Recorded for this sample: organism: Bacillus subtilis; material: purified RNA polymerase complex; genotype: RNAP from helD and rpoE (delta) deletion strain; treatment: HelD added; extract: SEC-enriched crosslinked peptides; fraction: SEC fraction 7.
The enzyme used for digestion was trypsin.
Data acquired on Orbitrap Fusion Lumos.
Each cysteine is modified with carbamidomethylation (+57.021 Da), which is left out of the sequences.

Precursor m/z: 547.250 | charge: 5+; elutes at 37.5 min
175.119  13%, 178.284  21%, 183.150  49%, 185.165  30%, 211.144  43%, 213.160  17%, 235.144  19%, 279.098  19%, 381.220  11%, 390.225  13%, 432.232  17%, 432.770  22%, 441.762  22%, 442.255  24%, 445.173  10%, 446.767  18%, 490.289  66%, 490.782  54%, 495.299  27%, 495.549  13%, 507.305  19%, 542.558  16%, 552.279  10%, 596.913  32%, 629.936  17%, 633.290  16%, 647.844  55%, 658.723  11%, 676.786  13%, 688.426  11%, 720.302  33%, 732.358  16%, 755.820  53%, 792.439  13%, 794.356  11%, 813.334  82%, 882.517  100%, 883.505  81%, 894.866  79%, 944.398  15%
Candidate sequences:
- GIEFDAVLVYDASEEHYHTEHDR [strong]
Formula: C120H170N32O42
Calculated mass: 2731.2150 Da
Precursor neutral mass: 2731.214 Da
Order taken from the database: G1-A6, E14-Y17, H18-D22
Peak assignments: y1 +R 175.119, y6 794.356, y10^2 676.786, y11^2 +S 720.302, y12^2 +A 755.820, y13^2 +D 813.334, y13^3 542.558, y14^2 +Y 894.866, y14^3 596.913, y15^2 +V 944.398, y15^3 629.936, b6 633.290, b7 +V 732.358